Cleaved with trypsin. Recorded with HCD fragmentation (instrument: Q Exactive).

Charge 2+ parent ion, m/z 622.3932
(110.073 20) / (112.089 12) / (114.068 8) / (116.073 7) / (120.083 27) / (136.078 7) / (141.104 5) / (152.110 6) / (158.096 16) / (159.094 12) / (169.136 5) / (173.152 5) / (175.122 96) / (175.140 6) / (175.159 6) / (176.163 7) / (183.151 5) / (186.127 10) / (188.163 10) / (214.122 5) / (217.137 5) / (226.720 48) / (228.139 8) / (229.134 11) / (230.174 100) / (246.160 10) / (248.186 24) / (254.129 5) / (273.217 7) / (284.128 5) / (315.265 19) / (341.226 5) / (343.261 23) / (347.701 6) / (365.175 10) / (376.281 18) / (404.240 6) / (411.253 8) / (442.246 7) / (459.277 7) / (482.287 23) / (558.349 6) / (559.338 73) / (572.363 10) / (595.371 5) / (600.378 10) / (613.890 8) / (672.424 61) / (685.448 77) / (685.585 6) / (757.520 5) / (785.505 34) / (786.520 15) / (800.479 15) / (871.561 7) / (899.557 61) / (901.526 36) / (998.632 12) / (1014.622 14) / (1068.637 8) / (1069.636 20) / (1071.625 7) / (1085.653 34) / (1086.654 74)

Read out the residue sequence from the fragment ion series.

For the precursor at m/z 622.3932 in charge state 2+, the neutral mass is 1242.772 Da.

y ions read from the C-terminal end; the starting point is water plus a proton (19.018):
y1 175.122: +156.104 = R
y2 246.160: +71.038 = A
y4 459.277: +213.117 = a gap that may be G + R, or N + V (this step gives no order)
y5 572.363: +113.086 = L/I
y6 685.448: +113.085 = L/I
y7 800.479: +115.031 = D
y8 901.526: +101.047 = T
Gap between the last y ion and the whole peptide (MH+): 342.25 = L/I with the terminal +229.16

The b series goes from the N-terminus, and its starting value is a proton (1.007):
b1 343.261: +342.254 = L/I with the terminal +229.16
b3 559.338: +216.077 = a gap that may be D + T, or E + S (this step gives no order)
b4 672.424: +113.086 = L/I
b5 785.505: +113.081 = L/I
b6 899.557: +114.052 = N
b7 998.632: +99.075 = V
Delta (MH+ - H2O - last b): 227.14 = a gap that may be A + R, or L/I + N, or Q + V (this step gives no order)

The peptide that matches is (tmt)-LTDLLNVAR, with a calculated mass of 1242.750 Da. Caveat: nothing in these steps tells L from I.

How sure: 99%
Marked peaks:
imm R-NH3	112.09
y1-NH3	158.10
y1	175.12
int NV-CO	186.13
int NV	214.12
int LN	228.14
y2-NH3	229.13
intact tag	230.17
y2	246.16
a1	315.27
int LLN	341.23
b1	343.26
y4-NH3	442.25
y4	459.28
b3	559.34
y5	572.36
b4	672.42
y6	685.45
a5	757.52
b5	785.51
b5 isotope	786.52
y7	800.48
a6	871.56
b6	899.56
y8	901.53
b7	998.63